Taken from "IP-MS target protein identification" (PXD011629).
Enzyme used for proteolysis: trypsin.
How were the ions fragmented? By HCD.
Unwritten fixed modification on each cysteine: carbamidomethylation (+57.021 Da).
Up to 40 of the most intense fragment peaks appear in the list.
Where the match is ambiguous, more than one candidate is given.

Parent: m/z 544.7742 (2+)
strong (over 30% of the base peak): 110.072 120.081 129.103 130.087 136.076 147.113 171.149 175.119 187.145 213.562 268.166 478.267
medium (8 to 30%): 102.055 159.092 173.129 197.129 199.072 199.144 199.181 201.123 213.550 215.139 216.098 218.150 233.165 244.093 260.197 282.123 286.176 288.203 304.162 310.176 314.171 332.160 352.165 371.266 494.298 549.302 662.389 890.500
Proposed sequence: NEGFFALYK - high, 99%
Modifications: none | Chemical formula: C53H73N11O14 | Cleavages seen: 4 of 8 | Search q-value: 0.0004
Peak labels: 147.113 is y1; 310.176 is y2; 494.298 is y4; 244.093 is b2; 129.103 is y1-H2O; 130.087 is y1-NH3; 216.098 is a2; 352.165 is internal GFF; 102.055 is imm. E; 120.081 is imm. F; 136.076 is imm. Y